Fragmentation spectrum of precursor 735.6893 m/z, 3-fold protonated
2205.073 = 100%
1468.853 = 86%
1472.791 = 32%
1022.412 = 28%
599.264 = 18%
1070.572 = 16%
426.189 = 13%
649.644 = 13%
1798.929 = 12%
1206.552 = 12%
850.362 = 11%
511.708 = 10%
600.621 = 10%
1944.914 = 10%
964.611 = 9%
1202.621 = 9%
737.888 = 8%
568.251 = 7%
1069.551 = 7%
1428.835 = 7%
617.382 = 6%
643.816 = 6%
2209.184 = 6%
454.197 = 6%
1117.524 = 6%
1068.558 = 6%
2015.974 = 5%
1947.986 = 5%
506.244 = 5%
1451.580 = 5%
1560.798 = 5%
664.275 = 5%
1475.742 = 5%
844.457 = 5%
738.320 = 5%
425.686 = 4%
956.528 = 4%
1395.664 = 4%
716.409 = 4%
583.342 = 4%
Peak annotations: 599.264 -> y4 | 850.362 -> y7 +GGH | 425.686 -> y7²⁺ | 1022.412 -> y9 +GD | 511.708 -> y9²⁺ | 568.251 -> y10²⁺ +L | 1944.914 -> y17 | 1070.572 -> b9 | 2205.073 -> parent
Hits: {"IFFH[+57.0215]LNAVALGDGGHYTC[+57.0215]R": "outside chance, 20%", "[+57.0215]-IFFHLNAVALGDGGHYTC[+57.0215]R": "outside chance, 15%", "another sequence or form": "favoured, 65%"}

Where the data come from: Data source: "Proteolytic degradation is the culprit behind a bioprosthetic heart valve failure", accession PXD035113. Taxonomy: Homo sapiens. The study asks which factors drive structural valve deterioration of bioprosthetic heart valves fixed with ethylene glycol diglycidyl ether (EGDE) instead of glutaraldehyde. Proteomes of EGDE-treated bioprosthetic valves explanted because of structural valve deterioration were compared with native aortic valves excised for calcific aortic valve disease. Enzyme used for proteolysis: trypsin. What were the spectra measured on? maXis.